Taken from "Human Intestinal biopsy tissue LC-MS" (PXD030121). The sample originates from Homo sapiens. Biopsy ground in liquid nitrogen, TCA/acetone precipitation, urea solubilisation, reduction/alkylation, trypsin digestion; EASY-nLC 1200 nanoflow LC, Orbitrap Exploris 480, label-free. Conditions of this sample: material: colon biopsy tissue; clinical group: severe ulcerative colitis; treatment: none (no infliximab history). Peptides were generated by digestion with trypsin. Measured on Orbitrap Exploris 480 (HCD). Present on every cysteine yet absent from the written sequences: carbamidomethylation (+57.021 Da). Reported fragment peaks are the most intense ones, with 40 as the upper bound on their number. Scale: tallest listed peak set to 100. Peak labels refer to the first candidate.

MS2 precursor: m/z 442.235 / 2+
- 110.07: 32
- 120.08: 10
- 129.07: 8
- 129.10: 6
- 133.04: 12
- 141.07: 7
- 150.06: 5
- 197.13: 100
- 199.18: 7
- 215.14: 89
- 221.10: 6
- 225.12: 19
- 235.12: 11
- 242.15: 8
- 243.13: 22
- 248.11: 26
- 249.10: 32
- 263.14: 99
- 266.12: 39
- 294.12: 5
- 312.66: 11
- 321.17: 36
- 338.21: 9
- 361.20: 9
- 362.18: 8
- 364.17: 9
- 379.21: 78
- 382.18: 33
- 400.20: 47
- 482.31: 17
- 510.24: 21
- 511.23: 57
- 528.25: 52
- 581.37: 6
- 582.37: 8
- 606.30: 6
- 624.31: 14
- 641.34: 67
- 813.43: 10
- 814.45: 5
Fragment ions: imm(H) = 110.07; imm(F) = 120.08; a2 = 215.14; b2-H2O = 225.12; internal-HP = 235.12; b2 = 243.13; y2 = 263.14; internal-QH = 266.12; y5-NH3++ = 312.66; y5++ = 321.17; b3-H2O = 338.21; internal-LQH = 379.21; y3-H2O = 382.18; y3 = 400.20; y4-H2O = 510.24; y4-NH3 = 511.23; y4 = 528.25; y5-NH3 = 624.31; y5 = 641.34
Interpretation: ELLQHPF
Confidence in the match: 0.98
Mods: none
Formula: C42H62N10O11
Theoretical neutral mass: 882.4600 Da
Intensity explained: 71%
Bonds covered: 4 of 6
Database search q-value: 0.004
Peptide ends: one end was not made by the enzyme